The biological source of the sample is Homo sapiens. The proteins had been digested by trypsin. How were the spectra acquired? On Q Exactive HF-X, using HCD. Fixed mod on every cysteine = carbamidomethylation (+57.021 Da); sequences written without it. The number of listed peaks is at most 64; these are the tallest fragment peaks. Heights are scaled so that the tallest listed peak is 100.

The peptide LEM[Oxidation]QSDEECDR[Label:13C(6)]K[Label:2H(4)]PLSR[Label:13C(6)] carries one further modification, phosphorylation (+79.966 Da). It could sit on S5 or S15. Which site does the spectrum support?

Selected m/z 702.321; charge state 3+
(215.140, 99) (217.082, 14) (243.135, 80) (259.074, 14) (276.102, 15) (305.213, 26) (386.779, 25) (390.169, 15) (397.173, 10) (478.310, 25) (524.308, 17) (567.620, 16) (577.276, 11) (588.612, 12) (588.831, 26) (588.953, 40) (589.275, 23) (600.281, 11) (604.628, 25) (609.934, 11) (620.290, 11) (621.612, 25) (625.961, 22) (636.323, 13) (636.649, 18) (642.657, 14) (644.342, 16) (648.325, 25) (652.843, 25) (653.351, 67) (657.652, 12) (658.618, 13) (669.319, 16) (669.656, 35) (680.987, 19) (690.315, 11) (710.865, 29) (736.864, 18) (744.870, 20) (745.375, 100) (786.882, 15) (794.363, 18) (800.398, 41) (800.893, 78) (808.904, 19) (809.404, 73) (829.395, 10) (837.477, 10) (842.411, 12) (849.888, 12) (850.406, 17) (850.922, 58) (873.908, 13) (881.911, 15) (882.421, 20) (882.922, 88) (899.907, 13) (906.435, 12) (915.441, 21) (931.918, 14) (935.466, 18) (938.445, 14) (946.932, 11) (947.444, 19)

When tested against y9^2+ at 588.831, y10^2+ at 653.351 and y11^2+ at 710.865, the placement at S5 holds and the placement at S15 does not. site: S5 | peptide: LEM[Oxidation]QS[Phospho]DEECDR[Label:13C(6)]K[Label:2H(4)]PLSR[Label:13C(6)].

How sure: 0.99
Labelled peaks:
* 478.310 = y4
* 386.779 = y6^2+
* 524.308 = y8^2+
* 588.831 = y9^2+
* 653.351 = y10^2+
* 710.865 = y11^2+
* 794.363 = y12^2+
* 931.918 = y14^2+
* 621.612 = y14^3+
* 243.135 = b2
* 390.169 = b3
* 644.342 = y10-18^2+
* 745.375 = y12-98^2+
* 809.404 = y13-98^2+
* 849.888 = y13-17^2+
* 882.922 = y14-98^2+
* 899.907 = y14-64^2+
* 947.444 = y15-98^2+
* 215.140 = a2
* 669.656 = parent-98^3+
* 680.987 = parent-64^3+
* 276.102 = int. M[Oxidation]Q